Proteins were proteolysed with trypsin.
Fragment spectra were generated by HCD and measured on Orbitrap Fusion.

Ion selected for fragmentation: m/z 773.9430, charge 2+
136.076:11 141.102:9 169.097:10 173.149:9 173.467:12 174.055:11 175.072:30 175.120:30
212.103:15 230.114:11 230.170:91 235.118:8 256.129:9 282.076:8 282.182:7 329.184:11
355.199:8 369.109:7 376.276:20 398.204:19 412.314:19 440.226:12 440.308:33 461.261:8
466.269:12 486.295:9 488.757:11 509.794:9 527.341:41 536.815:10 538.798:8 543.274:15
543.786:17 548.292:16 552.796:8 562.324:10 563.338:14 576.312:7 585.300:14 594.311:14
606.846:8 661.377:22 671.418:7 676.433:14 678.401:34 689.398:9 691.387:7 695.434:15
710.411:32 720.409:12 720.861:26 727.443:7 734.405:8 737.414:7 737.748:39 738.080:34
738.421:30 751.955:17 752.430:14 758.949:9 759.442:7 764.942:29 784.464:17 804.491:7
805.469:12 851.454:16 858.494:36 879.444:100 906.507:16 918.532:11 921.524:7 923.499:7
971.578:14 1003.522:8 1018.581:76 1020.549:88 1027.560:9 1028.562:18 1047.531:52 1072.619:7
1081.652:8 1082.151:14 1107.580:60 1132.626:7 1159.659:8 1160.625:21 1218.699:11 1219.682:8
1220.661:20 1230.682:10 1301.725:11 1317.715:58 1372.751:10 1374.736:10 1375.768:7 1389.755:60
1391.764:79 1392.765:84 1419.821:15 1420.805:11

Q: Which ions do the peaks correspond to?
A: 175.120: y1 +R, 576.312: y6, 689.398: y7 +L, 923.499: y9 +AY, 1020.549: y10 +P, 1107.580: y11 +S, 1220.661: y12 +I, 440.308: b2 +(+229.16)-PI, 527.341: b3 +S, 695.434: b5 +PA, 858.494: b6 +Y, 971.578: b7 +L, 1072.619: b8 +T, 1159.659: b9 +S, 1301.725: b11 +AA, 1003.522: y10-NH3, 412.314: a2, 764.942: prec-H2O++, 212.103: internal-SAA-H2O, 230.114: internal-SAA, 256.129: internal-SPA, 136.076: Imm-Y, 230.170: intact tag

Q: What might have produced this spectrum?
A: (+229.16)-PISPAYLTSAAAR (99%)

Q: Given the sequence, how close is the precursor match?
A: The error is -0.2 ppm, given a calculated m/z of 773.9432.